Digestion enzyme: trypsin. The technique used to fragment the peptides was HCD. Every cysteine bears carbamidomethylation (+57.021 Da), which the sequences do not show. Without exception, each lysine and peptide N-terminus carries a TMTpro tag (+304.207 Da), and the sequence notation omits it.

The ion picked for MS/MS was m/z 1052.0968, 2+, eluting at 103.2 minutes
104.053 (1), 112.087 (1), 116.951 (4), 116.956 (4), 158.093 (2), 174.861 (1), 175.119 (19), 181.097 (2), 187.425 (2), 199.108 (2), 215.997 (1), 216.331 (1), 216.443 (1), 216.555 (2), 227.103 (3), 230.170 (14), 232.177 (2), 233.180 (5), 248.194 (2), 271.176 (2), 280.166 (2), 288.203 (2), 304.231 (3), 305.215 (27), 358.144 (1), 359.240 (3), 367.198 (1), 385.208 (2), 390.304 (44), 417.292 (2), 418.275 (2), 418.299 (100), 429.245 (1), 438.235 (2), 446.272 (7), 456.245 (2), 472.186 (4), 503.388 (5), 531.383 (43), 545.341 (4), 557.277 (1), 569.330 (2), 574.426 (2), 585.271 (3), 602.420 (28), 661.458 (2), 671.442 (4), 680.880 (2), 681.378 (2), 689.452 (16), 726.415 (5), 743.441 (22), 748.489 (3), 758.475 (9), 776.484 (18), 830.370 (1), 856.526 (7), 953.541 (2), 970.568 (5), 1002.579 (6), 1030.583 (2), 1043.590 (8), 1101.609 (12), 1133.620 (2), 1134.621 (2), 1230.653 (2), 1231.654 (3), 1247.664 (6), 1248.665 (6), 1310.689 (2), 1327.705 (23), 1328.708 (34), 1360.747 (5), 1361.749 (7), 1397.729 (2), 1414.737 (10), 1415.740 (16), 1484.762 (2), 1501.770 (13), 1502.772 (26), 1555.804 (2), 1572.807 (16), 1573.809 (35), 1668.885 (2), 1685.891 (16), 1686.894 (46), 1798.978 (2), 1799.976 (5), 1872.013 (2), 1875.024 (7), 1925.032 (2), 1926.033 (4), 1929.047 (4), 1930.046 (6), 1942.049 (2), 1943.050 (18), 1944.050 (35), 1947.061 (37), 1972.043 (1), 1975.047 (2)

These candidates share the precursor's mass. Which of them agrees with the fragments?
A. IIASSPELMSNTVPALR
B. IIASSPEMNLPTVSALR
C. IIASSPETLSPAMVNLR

Answer: B, IIASSPEMNLPTVSALR. Matched b and y ions by option: 18 for A, 24 for B and 16 for C.

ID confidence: 0.99
Fragment matches:
104.053 → Imm-M
112.087 → Imm-R-NH3
158.093 → y1-NH3
175.119 → y1
181.097 → internal PT-H2O
199.108 → internal PT
227.103 → internal PE
271.176 → y2-NH3
288.203 → y2
305.215 → intact tag
358.144 → internal PEM
359.240 → y3
385.208 → internal PTVS
390.304 → a1
418.299 → b1
429.245 → y4-NH3
446.272 → y4
456.245 → internal PTVSA
472.186 → internal PEMN
503.388 → a2
531.383 → b2
545.341 → y5
569.330 → internal PTVSAL
574.426 → a3
585.271 → internal PEMNL
602.420 → b3
661.458 → a4
671.442 → b4-H2O
689.452 → b4
726.415 → y7-NH3
743.441 → y7
748.489 → a5
758.475 → b5-H2O
776.484 → b5
856.526 → y8
953.541 → y9-NH3
970.568 → y9
1002.579 → b7
1043.590 → p-NH3++
1101.609 → y10
1133.620 → b8
1134.621 → b8 13C
1230.653 → y11
1231.654 → y11 13C
1247.664 → b9
1248.665 → b9 13C
1310.689 → y12-NH3
1327.705 → y12
1328.708 → y12 13C
1360.747 → b10
1361.749 → b10 13C
1414.737 → y13
1415.740 → y13 13C
1501.770 → y14
1572.807 → y15
1685.891 → y16